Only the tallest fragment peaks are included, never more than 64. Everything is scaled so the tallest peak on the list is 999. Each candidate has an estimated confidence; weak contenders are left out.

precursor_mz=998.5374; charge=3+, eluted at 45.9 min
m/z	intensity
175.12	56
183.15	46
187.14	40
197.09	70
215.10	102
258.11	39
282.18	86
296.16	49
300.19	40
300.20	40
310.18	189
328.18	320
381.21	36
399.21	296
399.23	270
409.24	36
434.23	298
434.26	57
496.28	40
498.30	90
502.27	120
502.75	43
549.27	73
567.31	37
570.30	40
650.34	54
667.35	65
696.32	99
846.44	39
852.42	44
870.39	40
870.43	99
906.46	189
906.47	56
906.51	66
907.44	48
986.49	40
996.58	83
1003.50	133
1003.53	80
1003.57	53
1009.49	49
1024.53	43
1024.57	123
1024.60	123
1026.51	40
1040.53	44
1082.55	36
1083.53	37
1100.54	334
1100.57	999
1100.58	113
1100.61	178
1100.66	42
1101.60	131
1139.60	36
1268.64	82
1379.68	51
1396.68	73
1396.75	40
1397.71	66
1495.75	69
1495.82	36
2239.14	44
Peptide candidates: {"(+42.01)-ATIAVQEIRPPTLSATSDPPPIFDGTTR": "highly likely"}
Theoretical neutral mass: 2992.5506 Da; Explained intensity: 54%; From protein: glutathione transferase (Ahy_B06g082149, A0A444YMV2); Species: Arachis hypogaea
Peak identities: 175.12: y1 | 197.09: b2-H2O | 215.10: b2 | 258.11: int. QE | 296.16: int. PPT | 300.19: a3 | 310.18: b3-H2O | 328.18: b3 | 381.21: b4-H2O | 399.23: b4 | 409.24: int. PPTL | 434.23: y4 | 496.28: int. PPTLS | 498.30: b5 | 502.27: y9++ | 549.27: y5 | 567.31: int. PPTLSA | 667.35: int. PPPIFD | 696.32: y6 | 906.47: y8 | 986.49: y9-NH3 | 996.58: a9 | 1003.53: y9 | 1024.57: b9 | 1082.55: y10-H2O | 1083.53: y10-NH3 | 1100.57: y10 | 2239.14: y21

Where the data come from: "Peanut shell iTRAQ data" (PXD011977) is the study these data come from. Species of origin: Arachis hypogaea. Cleaved with trypsin. The measurements were made on TripleTOF 5600.